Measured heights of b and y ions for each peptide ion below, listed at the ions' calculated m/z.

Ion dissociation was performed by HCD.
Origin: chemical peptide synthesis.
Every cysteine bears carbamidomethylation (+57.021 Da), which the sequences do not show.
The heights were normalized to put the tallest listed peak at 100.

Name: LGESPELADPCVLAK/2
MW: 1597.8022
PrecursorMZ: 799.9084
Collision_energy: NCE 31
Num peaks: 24
147.113 8 y1
171.113 19 b2
218.150 11 y2
300.155 15 b3
331.234 12 y3
387.187 14 b4
430.302 3 y4
484.240 2 b5
590.333 2 y5
606.818 37 y11++
613.283 9 b6
650.334 6 y12++
687.386 100 y6
726.367 4 b7
797.404 3 b8
802.413 24 y7
873.450 38 y8
912.431 4 b9
986.534 26 y9
1115.577 12 y10
1212.629 48 y11
1268.583 1 b12
1299.661 8 y12
1485.725 2 y14

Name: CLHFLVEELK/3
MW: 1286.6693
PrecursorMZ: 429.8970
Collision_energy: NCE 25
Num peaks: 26
147.113 18 y1
206.094 2 b3++
259.645 2 y4++
260.197 44 y2
274.122 2 b2
279.628 10 b4++
309.179 13 y5++
336.170 21 b5++
365.721 2 y6++
385.705 6 b6++
389.239 13 y3
411.181 43 b3
439.255 3 y7++
450.226 5 b7++
507.785 17 y8++
514.747 3 b8++
518.282 100 y4
558.249 47 b4
564.327 11 y9++
617.350 88 y5
671.333 61 b5
730.435 16 y6
770.402 16 b6
877.503 6 y7
899.444 8 b7
1028.487 5 b8

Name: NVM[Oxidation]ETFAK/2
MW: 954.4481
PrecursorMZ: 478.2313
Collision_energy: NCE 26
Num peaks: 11
147.113 7 y1
214.119 23 b2
218.150 6 y2
361.154 4 b3
365.218 6 y3
371.676 3 y6++
421.210 23 y7++
466.266 9 y4
595.309 23 y5
742.344 100 y6
841.412 4 y7

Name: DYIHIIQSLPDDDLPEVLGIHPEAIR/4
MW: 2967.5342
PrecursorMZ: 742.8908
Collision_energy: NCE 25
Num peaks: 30
442.237 4 b7++
444.254 10 y12+++
446.754 1 y8++
485.753 12 b8++
503.296 2 y9++
529.241 2 b4
542.295 3 b9++
552.830 2 y10++
585.336 5 y5
617.351 1 y11++
629.327 80 y17+++
642.325 5 b5
665.878 41 y12++
667.021 3 y18+++
722.394 9 y6
755.409 6 b6
763.362 2 b13++
779.933 4 y14++
819.904 1 b14++
837.446 5 y15++
883.467 7 b7
892.500 4 y8
894.960 6 y16++
943.486 100 y17++
970.499 20 b8
1005.584 2 y9
1043.544 1 y19++
1083.583 9 b9
1330.748 4 y12
1638.801 1 b14